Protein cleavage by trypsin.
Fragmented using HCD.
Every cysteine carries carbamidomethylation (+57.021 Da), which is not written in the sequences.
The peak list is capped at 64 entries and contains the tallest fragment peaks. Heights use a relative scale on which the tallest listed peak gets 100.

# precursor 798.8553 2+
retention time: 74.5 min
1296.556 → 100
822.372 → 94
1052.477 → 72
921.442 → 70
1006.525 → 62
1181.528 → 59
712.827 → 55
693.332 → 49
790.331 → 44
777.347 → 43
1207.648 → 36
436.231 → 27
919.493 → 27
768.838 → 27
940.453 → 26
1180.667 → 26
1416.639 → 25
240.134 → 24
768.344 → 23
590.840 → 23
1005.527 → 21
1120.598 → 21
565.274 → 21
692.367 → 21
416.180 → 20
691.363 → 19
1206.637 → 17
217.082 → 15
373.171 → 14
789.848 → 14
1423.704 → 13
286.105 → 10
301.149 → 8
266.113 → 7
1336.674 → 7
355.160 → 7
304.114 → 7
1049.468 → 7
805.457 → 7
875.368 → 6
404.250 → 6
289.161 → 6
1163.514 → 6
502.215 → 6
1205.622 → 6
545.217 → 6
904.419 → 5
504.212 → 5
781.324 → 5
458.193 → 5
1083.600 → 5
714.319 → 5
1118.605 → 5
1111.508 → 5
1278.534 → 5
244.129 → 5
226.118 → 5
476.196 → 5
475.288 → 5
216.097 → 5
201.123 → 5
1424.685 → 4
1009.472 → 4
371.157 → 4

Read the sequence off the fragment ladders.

The neutral mass calculated from the precursor m/z 798.8553 and charge 2+ is 1595.696 Da.

y series from the C-terminal end, starting value H2O + H+ (19.018):
y2 289.161: +270.143 = maybe N + R; order not shown
y3 436.231: +147.070 = F
y4 565.274: +129.043 = E
y5 693.332: +128.058 = Q
y6 822.372: +129.040 = E
y7 921.442: +99.070 = V
y8 1052.477: +131.035 = M
y9 1181.528: +129.051 = E
y10 1296.556: +115.028 = D
Last y -> MH+ (whole peptide): 300.15 = a stretch of undetermined residues

b ladder from the N-terminus, baseline proton = 1.007:
b2 301.149: +300.142 = maybe H + Y, or N + W; order not shown
b3 416.180: +115.031 = D
b4 545.217: +129.037 = E

Together the steps give [300.142]DEMVEQEF[270.143], with each open stretch written as its mass.

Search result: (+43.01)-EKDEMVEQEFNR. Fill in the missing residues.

300.142 = (+43.01)-EK (calculated 300.143)
270.143 = NR (calculated 270.144)
The whole peptide comes to 1595.689 Da, against 1595.696 measured.

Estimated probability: 0.99
Labelled peaks: internal KD at 244.13 | y2+ at 289.16 | b2+ at 301.15 | internal KDE-H2O at 355.16 | internal KDE at 373.17 | b3+ at 416.18 | y3+ at 436.23 | internal KDEM at 504.21 | b4+ at 545.22 | y4+ at 565.27 | y5+ at 693.33 | y11++ at 712.83 | precursor-H2O++ at 789.85 | precursor-NH3++ at 790.33 | y6+ at 822.37 | y7-NH3+ at 904.42 | y7+ at 921.44 | y8+ at 1052.48 | y9-H2O+ at 1163.51 | y9+ at 1181.53 | y10-H2O+ at 1278.53 | y10+ at 1296.56